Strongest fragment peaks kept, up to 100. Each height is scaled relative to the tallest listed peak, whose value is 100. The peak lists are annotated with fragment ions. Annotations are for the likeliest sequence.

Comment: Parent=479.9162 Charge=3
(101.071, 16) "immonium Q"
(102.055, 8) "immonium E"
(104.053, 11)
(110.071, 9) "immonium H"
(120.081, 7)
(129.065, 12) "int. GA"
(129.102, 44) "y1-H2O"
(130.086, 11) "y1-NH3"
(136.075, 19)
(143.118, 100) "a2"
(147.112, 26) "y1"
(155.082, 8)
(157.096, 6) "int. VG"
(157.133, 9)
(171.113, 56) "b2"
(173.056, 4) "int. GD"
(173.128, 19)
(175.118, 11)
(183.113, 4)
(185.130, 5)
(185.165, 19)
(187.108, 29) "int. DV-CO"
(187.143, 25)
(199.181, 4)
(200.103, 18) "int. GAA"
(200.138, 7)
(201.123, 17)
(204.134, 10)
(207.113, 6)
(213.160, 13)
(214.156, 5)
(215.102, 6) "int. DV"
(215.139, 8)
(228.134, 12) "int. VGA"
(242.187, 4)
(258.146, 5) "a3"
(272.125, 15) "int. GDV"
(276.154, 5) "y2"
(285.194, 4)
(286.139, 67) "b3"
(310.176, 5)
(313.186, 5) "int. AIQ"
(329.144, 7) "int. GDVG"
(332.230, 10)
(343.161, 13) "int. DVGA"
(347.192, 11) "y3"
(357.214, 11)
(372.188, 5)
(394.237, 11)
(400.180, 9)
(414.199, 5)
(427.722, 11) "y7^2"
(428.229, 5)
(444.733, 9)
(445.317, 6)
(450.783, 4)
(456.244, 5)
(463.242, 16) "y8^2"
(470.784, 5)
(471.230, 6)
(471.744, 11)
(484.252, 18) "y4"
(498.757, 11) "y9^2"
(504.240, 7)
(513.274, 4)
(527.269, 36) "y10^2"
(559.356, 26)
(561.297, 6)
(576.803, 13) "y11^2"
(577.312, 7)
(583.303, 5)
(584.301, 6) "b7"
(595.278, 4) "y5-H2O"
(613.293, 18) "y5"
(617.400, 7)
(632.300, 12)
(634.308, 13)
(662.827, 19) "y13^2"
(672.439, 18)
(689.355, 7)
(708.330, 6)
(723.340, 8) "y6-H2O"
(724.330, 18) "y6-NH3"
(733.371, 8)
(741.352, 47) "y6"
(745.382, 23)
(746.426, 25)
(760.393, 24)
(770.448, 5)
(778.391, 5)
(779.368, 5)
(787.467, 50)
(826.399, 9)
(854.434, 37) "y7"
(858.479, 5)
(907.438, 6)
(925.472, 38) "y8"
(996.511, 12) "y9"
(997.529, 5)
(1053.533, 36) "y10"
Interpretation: LGDVGAAIQEHAEK - confident
PTMs: none; Explained intensity: 58%; Bond coverage: 13 of 13; Stretches of unproven order: none
Likely interfering peptide: GLDINLKGK, charge 2, m/z 479.29; its peaks: 204.134: y2, 332.230: y3, 559.356: y5, 672.439: y6, 787.467: y7

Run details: The sample was digested using trypsin. The spectra come from Orbitrap Exploris 480, and fragmentation was by HCD.